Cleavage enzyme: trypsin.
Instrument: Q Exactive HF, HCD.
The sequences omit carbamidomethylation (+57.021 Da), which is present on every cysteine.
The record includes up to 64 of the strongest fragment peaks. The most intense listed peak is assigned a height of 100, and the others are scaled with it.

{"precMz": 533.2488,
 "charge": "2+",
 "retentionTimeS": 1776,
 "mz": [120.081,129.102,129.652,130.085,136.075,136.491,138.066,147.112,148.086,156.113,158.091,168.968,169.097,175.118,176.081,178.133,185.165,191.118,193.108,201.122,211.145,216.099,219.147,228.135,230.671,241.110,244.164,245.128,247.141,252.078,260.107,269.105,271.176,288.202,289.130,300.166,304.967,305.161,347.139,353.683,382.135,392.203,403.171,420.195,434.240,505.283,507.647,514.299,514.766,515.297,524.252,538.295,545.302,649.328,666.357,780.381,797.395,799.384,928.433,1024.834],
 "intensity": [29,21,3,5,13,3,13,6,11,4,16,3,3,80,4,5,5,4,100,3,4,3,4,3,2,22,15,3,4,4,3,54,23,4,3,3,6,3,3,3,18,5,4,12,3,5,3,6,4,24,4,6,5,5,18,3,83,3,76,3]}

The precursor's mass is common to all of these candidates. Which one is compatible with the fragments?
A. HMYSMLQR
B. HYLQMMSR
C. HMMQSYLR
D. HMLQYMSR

C

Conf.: 0.99
Fragment assignments:
136.075	Imm-Y
158.091	y1-NH3
175.118	y1
216.099	int QS
241.110	a2
260.107	int MQ
269.105	b2
271.176	y2-NH3
288.202	y2
347.139	int MQS
382.135	b3-H2O
434.240	y3-NH3
538.295	y4
649.328	y5-NH3
666.357	y5
797.395	y6
928.433	y7